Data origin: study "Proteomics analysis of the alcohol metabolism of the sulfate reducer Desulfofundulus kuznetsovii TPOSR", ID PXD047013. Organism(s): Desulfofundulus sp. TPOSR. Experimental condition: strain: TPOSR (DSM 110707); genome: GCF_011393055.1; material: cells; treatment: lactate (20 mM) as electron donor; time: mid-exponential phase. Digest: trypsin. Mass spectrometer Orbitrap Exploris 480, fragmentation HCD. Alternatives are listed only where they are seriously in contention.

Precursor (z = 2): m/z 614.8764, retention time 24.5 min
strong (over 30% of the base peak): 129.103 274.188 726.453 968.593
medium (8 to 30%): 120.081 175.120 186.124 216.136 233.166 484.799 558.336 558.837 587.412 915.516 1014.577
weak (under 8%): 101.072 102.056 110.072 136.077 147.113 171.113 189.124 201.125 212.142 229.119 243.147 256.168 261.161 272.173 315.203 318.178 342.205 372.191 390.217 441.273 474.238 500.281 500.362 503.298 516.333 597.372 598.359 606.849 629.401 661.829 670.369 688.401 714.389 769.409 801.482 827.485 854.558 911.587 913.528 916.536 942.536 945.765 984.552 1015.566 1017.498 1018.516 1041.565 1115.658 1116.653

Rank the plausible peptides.
IFGGKPELLVR
Certainty: 99%

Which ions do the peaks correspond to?
y(1) at 175.12; y(2) at 274.19; y(4) at 500.36; y(5) at 629.40; y(5)^2 at 315.20; y(6) at 726.45; y(7) at 854.56; y(9) at 968.59; y(9)^2 at 484.80; y(10) at 1115.66; y(10)^2 at 558.34; b(2) at 261.16; b(3) at 318.18; b(5) at 503.30; b(2)-H2O at 243.15; a(2) at 233.17; internal GK at 186.12; internal FGGK at 390.22; imm(E) at 102.06; imm(F) at 120.08; y(10)^2 iso1 at 558.84; y(10) iso1 at 1116.65

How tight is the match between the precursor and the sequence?
Calc. m/z 614.8742, error +3.5 ppm.

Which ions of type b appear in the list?
b2, b3 and b5.

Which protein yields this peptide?
DUF3786 domain-containing protein (SAMN02745219_03175, A0A1M6LKP3, Desulfofundulus thermosubterraneus), residues 118 to 128.

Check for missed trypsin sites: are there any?
None.